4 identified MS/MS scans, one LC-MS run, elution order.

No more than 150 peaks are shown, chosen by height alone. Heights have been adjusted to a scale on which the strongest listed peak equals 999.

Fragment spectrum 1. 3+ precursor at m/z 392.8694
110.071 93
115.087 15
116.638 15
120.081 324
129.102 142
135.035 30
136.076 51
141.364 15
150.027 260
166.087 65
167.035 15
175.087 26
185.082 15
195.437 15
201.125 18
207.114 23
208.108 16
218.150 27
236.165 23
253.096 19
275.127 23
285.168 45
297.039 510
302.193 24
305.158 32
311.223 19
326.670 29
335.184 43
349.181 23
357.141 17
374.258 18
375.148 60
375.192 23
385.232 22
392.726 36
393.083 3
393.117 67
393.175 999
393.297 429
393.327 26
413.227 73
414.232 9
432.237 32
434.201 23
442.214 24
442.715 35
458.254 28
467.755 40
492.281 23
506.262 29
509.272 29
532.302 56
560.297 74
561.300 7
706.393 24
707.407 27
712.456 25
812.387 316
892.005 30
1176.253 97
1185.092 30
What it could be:
  RQQFHDAKF 99%
Elemental formula: C53H77N17O14
Bond coverage: 7 of 8
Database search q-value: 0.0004
Order not fixed by the main ion series: R1-Q2
Fragment ions:
110.071 → imm(H)
120.081 → imm(F)
166.087 → y1
207.114 → b3^2
285.168 → b2
349.181 → b5^2
385.232 → a3
413.227 → b3
414.232 → b3 M+1
442.214 → b7^2
506.262 → b8^2
532.302 → a4
560.297 → b4
561.300 → b4 M+1
812.387 → b6

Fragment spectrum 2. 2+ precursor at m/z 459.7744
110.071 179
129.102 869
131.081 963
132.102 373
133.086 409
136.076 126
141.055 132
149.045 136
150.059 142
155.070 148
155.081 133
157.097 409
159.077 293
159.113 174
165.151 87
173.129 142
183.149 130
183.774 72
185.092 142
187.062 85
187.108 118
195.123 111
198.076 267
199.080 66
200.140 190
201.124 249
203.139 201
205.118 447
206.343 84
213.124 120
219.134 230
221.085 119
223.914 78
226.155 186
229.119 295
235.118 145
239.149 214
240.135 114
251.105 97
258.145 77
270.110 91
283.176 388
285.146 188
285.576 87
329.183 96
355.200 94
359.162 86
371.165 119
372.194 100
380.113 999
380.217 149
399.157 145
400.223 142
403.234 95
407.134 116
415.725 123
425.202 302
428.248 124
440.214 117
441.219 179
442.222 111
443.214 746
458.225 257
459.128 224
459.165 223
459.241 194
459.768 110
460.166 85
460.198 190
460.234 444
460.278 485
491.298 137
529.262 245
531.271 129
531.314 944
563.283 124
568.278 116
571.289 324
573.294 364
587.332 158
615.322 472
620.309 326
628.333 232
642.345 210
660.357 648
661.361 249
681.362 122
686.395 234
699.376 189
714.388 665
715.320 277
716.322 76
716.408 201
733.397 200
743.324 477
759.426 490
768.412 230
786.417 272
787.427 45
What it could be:
  KPAPPPQAL 85%
Elemental formula: C43H71N11O11
Bond coverage: 4 of 8
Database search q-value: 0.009
Order not fixed by the main ion series: K1-P2, A3-P5, P6-Q7
Fragment ions:
132.102 → y1
203.139 → y2
226.155 → b2
428.248 → y4
491.298 → b5
699.376 → b7-NH3
716.408 → b7

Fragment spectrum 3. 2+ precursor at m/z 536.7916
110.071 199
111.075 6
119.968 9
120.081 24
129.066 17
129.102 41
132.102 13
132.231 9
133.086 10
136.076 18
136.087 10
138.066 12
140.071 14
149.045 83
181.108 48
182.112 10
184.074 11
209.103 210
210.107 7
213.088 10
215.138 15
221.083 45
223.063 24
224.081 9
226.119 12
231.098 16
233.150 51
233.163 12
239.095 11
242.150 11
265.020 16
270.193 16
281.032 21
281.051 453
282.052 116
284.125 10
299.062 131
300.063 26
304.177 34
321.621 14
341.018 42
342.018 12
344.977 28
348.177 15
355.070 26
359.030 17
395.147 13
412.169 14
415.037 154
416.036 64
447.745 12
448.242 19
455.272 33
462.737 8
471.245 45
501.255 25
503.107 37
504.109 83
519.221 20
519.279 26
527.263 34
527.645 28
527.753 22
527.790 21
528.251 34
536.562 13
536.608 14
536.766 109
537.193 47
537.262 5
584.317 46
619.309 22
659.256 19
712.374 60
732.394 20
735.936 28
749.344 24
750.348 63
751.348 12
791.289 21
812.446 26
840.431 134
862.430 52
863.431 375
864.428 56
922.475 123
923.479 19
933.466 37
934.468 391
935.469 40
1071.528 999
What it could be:
  RLGQEQQTL 90%
Elemental formula: C44H77N15O16
Bond coverage: 6 of 8
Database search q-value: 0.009
Order not fixed by the main ion series: R1-L2, G3-Q4
Fragment ions:
132.102 → y1
215.138 → y2-H2O
233.150 → y2
270.193 → b2
348.177 → b6-NH3^2
455.272 → b4
471.245 → b8^2
527.790 → p-H2O^2
584.317 → b5
712.374 → b6
840.431 → b7

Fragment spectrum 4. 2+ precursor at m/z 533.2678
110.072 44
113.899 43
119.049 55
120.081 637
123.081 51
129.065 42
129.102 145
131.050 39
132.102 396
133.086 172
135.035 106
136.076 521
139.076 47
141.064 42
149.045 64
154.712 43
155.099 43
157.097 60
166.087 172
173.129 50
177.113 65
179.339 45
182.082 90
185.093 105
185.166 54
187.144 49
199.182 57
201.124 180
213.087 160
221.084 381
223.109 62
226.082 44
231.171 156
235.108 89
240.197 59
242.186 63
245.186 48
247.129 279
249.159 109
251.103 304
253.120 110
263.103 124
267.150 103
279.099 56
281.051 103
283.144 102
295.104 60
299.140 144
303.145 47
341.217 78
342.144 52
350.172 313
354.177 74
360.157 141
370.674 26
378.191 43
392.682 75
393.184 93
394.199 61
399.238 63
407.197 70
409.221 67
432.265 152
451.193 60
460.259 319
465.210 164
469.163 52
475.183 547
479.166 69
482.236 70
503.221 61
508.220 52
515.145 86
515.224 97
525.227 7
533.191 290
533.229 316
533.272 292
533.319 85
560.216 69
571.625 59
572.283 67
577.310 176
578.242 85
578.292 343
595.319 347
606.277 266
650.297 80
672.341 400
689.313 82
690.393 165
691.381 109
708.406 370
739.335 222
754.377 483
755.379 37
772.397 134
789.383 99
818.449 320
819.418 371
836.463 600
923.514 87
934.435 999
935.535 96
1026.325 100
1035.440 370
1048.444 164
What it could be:
  KISMPDFDL 99%
Elemental formula: C48H76N10O15S
Bond coverage: 5 of 8
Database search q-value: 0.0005
Order not fixed by the main ion series: K1-I2, S3-M4, P5-D6
Fragment ions:
120.081 → imm(F)
132.102 → y1
242.186 → b2
247.129 → y2
360.157 → internal PDF
394.199 → y3
432.265 → a4
460.259 → b4
475.183 → internal PDFD
533.272 → p^2
606.277 → y5
672.341 → b6
934.435 → b8

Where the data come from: Taxon: Homo sapiens. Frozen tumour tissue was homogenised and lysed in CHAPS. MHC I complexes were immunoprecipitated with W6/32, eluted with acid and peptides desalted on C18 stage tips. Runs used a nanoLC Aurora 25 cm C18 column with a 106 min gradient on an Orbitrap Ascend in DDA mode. Sample details: material: primary tumor tissue (colon); clinical group: mucinous adenocarcinoma; extract: HLA class I peptides (W6/32 immunoprecipitation). No protease was used to prepare these peptides. The spectra were recorded on Orbitrap Ascend.